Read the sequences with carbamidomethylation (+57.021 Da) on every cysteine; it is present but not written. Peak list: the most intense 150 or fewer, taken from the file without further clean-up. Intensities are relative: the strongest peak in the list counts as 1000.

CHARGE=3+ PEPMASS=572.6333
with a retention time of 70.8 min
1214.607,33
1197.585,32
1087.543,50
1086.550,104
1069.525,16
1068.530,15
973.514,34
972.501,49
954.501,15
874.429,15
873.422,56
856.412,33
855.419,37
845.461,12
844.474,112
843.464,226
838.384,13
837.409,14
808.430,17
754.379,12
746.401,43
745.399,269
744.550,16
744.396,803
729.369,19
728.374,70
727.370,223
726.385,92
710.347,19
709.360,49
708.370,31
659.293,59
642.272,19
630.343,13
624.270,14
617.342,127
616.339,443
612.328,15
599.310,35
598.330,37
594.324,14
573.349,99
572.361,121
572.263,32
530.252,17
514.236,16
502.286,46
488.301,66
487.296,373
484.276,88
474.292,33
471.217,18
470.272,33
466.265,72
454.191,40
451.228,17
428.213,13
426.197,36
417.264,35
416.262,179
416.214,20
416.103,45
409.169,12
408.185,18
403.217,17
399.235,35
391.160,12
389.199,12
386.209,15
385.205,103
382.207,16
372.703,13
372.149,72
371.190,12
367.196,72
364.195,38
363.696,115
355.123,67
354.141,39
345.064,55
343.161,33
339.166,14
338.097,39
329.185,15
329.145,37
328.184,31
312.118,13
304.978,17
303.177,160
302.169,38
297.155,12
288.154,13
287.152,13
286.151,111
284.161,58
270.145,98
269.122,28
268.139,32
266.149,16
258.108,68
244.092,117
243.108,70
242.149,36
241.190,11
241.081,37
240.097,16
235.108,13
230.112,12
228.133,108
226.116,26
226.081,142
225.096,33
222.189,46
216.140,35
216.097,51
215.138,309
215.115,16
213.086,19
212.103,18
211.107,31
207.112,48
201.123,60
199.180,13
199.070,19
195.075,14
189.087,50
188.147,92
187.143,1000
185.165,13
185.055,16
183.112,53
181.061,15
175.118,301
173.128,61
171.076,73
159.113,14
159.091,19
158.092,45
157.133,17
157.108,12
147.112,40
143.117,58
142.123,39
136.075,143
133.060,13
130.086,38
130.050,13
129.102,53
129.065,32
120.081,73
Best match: TLSTVQNEVQEALQR
Confidence: firm, 99%
Chemical formula: C71H122N22O27 | Share of listed intensity explained: 61% | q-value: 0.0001 | Taxon: Mus musculus
Marked peaks: y1-H2O+ 157.108, y1-NH3+ 158.092, int(ST-H2O) 171.076, int(LS-CO) 173.128, y1+ 175.118, int(LS-H2O) 183.112, a2+ 187.143, a2+ isotope 188.147, int(ST) 189.087, int(LS) 201.123, int(QN-CO) 215.115, b2+ 215.138, int(NE-CO) 216.097, b2+ isotope 216.140, int(NE-H2O) 226.081, int(VQ) 228.133, int(QE-CO) 230.112, int(QE-H2O) 240.097, int(LQ) 242.149, int(QN) 243.108, int(NE) 244.092, int(QE) 258.108, int(STV-H2O) 270.145, b3-H2O+ 284.161, y2-NH3+ 286.151, y2-NH3+ isotope 287.152, int(STV) 288.154, b3+ 302.169, y2+ 303.177, int(QEA) 329.145, int(NEV) 343.161, int(QNE-H2O) 354.141, y6-H2O++ 363.696, y6-H2O++ isotope 364.195, int(QNE) 372.149, y6++ 372.703, b4-H2O+ 385.205, b4-H2O+ isotope 386.209, y3-NH3+ 399.235, b4+ 403.217, int(STVQ) 416.214, y3+ 416.262, y3+ isotope 417.264, int(VQEA) 428.213, y4-NH3+ 470.272, int(VQNE) 471.217, a5+ 474.292, b5-H2O+ 484.276, y4+ 487.296, y4+ isotope 488.301, b5+ 502.286, y5-H2O+ 598.330, y5-NH3+ 599.310, b6-H2O+ 612.328, y5+ 616.339, y5+ isotope 617.342, b6+ 630.343, y7+ 843.464, y7+ isotope 844.474, b8-H2O+ 855.419, b8+ 873.422, b8+ isotope 874.429, b9+ 972.501, y9-H2O+ 1068.530, y9-NH3+ 1069.525, y9+ 1086.550, y10-NH3+ 1197.585, y10+ 1214.607

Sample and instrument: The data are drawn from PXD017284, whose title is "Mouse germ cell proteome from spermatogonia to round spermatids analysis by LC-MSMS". Species: Mus musculus. The sample: material: male germ cells; fraction: fraction 2. The proteins had been digested by trypsin. Which instrument and fragmentation? Q Exactive HF and HCD.